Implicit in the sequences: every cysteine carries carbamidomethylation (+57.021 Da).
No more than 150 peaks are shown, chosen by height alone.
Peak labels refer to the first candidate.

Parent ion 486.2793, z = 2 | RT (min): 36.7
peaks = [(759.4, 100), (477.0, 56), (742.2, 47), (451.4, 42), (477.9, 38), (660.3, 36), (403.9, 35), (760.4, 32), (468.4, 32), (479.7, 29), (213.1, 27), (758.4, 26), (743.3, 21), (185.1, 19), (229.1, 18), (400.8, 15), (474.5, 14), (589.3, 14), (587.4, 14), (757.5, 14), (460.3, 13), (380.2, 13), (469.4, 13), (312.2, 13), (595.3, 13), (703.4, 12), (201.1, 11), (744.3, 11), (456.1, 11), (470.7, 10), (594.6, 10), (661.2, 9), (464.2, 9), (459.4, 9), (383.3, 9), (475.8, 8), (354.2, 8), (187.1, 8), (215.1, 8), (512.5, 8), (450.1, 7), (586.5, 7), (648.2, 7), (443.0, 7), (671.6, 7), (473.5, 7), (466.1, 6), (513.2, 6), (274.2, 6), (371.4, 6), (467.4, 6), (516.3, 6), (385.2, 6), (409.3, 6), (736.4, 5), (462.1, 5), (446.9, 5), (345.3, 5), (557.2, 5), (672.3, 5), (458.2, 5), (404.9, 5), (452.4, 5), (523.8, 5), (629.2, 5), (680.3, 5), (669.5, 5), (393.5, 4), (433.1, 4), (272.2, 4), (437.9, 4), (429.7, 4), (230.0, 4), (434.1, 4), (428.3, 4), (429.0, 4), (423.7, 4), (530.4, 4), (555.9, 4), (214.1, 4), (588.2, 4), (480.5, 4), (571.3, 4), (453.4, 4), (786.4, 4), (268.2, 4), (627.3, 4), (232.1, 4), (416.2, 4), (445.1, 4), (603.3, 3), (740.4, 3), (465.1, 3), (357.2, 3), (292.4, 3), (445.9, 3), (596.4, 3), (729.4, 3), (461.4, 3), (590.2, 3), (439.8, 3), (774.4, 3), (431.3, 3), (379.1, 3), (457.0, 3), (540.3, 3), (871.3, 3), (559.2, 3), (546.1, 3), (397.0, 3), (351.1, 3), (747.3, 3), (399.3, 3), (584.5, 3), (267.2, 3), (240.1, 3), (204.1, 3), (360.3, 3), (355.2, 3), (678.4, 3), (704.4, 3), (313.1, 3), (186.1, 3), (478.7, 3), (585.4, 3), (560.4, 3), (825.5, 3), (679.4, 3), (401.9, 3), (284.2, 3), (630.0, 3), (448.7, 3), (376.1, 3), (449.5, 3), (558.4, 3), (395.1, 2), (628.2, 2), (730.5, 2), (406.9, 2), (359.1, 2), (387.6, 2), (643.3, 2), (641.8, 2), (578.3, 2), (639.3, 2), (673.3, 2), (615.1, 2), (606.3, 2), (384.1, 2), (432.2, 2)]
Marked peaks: 232.1 is y2, 460.3 is y4, 589.3 is y5, 660.3 is y6, 759.4 is y7, 380.2 is y7^2, 213.1 is b2, 312.2 is b3, 383.3 is b4, 627.3 is b6, 740.4 is b7, 185.1 is a2, 284.2 is a3, 477.0 is parent-H2O^2, 461.4 is y4 13C, 590.2 is y5 13C, 661.2 is y6 13C, 760.4 is y7 13C
Possible identities:
#1 VIVAEDIGR | 0.99
PTMs: none
Formula: C42H74N12O14
Explained intensity: 29%
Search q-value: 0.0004
Residues whose order the peaks leave open: V1-I2, G8-R9

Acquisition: Digestion was done with trypsin. Precursors were fragmented using CID. The fragment scans are low resolution (about ±0.5 m/z).